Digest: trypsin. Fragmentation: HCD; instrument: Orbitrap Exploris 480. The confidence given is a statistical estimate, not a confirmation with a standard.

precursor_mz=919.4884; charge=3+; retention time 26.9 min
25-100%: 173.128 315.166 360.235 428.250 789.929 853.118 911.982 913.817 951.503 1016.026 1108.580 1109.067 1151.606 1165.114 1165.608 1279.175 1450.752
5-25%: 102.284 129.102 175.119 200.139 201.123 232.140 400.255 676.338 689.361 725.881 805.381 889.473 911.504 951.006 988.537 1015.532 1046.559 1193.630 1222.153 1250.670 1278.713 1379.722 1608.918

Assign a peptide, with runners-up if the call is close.
TVNILWEKQSNHLFKLEGSGDGKR [0.99]

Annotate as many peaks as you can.
mz,ion
175.119,y1
360.235,y3
676.338,y7
805.381,y8
1046.559,y10
1193.630,y11
951.006,y17++
1015.532,y18++
1108.580,y19++
1165.114,y20++
201.123,b2
315.166,b3
428.250,b4
1450.752,b12
725.881,b12++
173.128,a2
400.255,a4
913.817,prec-NH3+++
951.503,y17++ 13C
1016.026,y18++ 13C
1165.608,y20++ 13C
Further peaks fit a co-eluting peptide: NFKAEVYVLTKEEGGR (2+, m/z 920.48): y2 232.140, b6 689.361, y8 889.473, y9 988.537, y10 1151.606, y11 1250.670, y12 1379.722